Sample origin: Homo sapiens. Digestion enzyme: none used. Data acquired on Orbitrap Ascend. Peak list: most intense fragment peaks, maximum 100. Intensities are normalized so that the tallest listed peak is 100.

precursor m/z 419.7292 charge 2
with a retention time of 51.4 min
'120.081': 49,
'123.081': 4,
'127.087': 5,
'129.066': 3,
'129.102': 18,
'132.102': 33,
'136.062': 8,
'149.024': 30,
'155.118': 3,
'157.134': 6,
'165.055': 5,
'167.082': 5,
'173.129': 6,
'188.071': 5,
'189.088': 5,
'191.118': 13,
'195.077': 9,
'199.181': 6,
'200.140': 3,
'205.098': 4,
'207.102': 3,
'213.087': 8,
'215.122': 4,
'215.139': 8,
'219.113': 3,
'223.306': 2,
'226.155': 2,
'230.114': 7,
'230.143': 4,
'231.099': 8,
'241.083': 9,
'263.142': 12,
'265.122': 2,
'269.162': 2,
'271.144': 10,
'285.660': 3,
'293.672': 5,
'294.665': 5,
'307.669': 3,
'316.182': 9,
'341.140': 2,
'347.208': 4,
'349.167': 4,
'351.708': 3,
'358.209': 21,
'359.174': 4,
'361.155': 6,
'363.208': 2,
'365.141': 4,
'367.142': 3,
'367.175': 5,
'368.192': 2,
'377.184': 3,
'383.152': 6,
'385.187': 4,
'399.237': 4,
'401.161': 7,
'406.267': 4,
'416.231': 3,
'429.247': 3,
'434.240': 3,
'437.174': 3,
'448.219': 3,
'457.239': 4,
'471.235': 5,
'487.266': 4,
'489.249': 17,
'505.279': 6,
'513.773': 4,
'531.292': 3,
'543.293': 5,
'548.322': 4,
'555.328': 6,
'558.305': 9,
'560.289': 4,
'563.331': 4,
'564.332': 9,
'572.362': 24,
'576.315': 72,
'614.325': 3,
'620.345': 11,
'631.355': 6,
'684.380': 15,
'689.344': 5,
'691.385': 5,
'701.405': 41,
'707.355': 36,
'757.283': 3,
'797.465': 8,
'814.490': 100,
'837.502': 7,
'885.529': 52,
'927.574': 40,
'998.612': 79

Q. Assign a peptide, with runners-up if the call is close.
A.
  FAKSAAML (prob. 99%)

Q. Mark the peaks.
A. 132.102 is y1; 263.142 is y2; 620.345 is y6; 691.385 is y7; 219.113 is b2; 347.208 is b3; 434.240 is b4; 505.279 is b5; 576.315 is b6; 707.355 is b7; 416.231 is b4-H2O; 487.266 is b5-H2O; 558.305 is b6-H2O; 689.344 is b7-H2O; 191.118 is a2; 548.322 is a6; 230.114 is int. SAA; 358.209 is int. AKSA; 361.155 is int. SAAM; 120.081 is immonium F

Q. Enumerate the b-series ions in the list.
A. b2, b3, b4, b5, b6 and b7.

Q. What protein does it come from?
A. Sorting nexin-2 (SNX2, O60749), residues 344 to 351.